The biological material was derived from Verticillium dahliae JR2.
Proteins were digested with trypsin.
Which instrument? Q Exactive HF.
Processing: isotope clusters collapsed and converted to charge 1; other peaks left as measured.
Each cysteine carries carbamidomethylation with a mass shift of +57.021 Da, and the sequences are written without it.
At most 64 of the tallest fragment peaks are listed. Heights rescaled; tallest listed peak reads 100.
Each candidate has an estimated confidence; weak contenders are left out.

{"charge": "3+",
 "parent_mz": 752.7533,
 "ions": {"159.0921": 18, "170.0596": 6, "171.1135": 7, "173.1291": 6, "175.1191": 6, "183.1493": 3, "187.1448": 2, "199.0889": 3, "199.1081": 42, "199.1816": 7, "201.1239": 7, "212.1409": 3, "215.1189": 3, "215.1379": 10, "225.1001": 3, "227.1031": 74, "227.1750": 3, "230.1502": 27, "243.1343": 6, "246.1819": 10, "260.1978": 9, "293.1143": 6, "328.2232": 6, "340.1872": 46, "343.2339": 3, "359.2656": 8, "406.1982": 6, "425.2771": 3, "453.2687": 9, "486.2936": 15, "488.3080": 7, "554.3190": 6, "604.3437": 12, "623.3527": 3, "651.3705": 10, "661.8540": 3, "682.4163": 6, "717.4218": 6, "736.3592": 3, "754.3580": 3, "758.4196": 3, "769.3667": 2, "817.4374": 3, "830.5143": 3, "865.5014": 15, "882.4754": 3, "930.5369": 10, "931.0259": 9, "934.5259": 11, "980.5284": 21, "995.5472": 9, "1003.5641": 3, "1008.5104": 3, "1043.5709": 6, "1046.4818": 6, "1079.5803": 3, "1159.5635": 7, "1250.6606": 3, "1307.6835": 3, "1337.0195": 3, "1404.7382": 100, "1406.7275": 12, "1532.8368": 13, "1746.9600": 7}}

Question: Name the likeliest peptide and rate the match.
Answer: AVPELLTKPGGNVDTIYELVK (confidence 99%)

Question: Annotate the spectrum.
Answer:
mz,ion
246.1819,y2
359.2656,y3
488.3080,y4
651.3705,y5
865.5014,y7
980.5284,y8
1250.6606,y11
1307.6835,y12
1404.7382,y13
1532.8368,y14
817.4374,y15++
1746.9600,y16
930.5369,y17++
1043.5709,y19++
171.1135,b2
328.2232,internal LLT
340.1872,internal PEL
343.2339,internal LTK
406.1982,internal IYE
453.2687,internal PELL
554.3190,internal PELLT
682.4163,internal PELLTK

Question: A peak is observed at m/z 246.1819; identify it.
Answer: m/z 246.1819 corresponds to y2, i.e. the last 2 residues (VK), charge 1+.

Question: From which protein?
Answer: AMP-dependent synthetase/ligase domain-containing protein (BJF96_g2458, A0A2J8CIK2), residues 44 to 64.

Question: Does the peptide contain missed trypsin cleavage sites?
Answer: No missed sites.

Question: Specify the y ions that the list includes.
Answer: y2, y3, y4, y5, y7, y8, y11, y12, y13, y14, y15, y16, y17 and y19.